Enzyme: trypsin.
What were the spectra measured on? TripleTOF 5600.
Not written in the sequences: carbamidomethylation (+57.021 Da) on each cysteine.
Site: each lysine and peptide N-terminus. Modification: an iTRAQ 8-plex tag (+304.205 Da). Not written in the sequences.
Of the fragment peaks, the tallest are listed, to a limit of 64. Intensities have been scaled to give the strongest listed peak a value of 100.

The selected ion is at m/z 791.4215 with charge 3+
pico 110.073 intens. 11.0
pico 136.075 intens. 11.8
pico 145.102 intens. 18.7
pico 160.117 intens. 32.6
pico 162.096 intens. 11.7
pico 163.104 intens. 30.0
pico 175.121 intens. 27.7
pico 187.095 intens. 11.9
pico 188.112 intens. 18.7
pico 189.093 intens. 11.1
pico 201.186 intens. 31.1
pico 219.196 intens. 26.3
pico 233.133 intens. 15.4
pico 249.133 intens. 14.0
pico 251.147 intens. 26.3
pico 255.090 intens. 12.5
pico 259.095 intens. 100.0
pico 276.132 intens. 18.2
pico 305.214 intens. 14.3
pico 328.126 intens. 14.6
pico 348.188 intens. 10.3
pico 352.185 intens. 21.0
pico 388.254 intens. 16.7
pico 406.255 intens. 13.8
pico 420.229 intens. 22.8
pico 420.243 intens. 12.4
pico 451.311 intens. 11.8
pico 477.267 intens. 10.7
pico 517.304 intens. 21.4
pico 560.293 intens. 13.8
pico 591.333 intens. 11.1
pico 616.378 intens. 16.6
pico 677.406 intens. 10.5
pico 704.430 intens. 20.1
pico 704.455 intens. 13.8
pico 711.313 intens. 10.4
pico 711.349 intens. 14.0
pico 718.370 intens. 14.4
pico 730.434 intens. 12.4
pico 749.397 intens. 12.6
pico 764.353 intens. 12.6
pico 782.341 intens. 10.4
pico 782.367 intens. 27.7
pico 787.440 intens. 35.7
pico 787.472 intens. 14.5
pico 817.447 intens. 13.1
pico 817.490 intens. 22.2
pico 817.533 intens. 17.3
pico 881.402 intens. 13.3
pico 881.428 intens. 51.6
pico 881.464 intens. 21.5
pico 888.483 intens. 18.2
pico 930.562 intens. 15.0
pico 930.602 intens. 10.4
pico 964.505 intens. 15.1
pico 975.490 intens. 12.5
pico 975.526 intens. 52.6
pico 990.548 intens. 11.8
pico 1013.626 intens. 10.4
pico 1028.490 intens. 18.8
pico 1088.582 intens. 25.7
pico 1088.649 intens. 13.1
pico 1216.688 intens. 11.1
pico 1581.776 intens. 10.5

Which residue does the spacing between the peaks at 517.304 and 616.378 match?
Gap 99.074: valine (V), residue mass 99.068.

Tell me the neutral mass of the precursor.
2371.243 Da = 3 × (m/z − 1.00728).

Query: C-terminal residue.
Arginine, i.e. R.

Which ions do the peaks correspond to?
175.121 -> y1, 517.304 -> y5, 616.378 -> y6, 730.434 -> y7, 787.440 -> y8, 888.483 -> y9, 975.526 -> y10, 1216.688 -> y12, 420.243 -> b1, 477.267 -> b2, 782.367 -> b5, 881.428 -> b6, 1028.490 -> b7, 718.370 -> b5-CH4SO, 764.353 -> b5-H2O, 964.505 -> b7-CH4SO, 305.214 -> intact tag

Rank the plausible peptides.
DGM(+15.99)SAVFQQLSTGNVTAGLR [firm]